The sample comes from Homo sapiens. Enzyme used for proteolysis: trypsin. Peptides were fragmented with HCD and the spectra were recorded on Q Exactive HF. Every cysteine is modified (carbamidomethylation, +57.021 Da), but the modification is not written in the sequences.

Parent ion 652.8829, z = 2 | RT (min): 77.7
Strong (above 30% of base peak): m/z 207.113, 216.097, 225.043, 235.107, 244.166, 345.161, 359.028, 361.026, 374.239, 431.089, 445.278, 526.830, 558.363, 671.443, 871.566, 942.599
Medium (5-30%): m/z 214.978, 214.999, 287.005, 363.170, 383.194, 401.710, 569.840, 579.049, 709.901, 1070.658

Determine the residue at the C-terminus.
Lysine, i.e. K.

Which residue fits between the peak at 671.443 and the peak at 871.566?
The distance between the peaks is 200.123, which fits the residue mass of lysine (K) with lactylation, 200.116.

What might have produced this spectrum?
FSQAK[Lactyl]LLAGAVK, 0.90

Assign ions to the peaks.
374.239 (y4), 445.278 (y5), 558.363 (y6), 671.443 (y7), 871.566 (y8), 942.599 (y9), 1070.658 (y10), 235.107 (b2), 363.170 (b3), 345.161 (b3-H2O), 207.113 (a2), 216.097 (internal SQ)

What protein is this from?
PSME3-interacting protein (PSME3IP1, Q9GZU8), residues 147 to 158.

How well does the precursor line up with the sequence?
theoretical_mz=652.8823; error=+1.0 ppm.